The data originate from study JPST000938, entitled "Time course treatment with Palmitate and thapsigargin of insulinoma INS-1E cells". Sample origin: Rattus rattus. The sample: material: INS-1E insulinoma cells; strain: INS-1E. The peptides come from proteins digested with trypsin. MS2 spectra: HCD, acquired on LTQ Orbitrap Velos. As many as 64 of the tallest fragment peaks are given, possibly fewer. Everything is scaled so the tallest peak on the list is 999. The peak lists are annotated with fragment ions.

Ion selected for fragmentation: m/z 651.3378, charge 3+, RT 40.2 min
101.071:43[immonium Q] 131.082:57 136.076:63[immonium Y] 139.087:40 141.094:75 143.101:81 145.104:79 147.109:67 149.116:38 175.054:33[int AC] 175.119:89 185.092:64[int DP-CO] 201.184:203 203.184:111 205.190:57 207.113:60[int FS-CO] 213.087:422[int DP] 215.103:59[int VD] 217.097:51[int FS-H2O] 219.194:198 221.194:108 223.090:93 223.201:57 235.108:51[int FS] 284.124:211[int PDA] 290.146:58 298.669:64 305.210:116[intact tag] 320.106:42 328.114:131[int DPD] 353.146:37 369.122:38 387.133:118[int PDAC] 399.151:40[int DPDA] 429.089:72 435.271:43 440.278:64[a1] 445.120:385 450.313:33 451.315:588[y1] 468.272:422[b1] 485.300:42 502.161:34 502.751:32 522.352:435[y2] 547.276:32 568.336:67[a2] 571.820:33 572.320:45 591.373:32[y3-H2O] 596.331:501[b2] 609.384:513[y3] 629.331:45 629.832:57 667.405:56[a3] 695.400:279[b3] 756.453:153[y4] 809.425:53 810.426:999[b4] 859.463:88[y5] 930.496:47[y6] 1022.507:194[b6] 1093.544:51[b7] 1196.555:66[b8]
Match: [+304.2054]-YQVDPDACFSAK[+304.2054]
Conf.: almost certain
Modifications: an iTRAQ 8-plex tag on the N-terminus and an iTRAQ 8-plex tag on K12; Formula: C73[13C]14H134N20[15N]2O26S; Theoretical neutral mass: 1950.9971 Da; Mass error: -2.8 ppm; Protein: Non-selective voltage-gated ion channel VDAC1 (Vdac1, Q9Z2L0); Residues: 225-236; Residues whose order the peaks leave open: P5-D6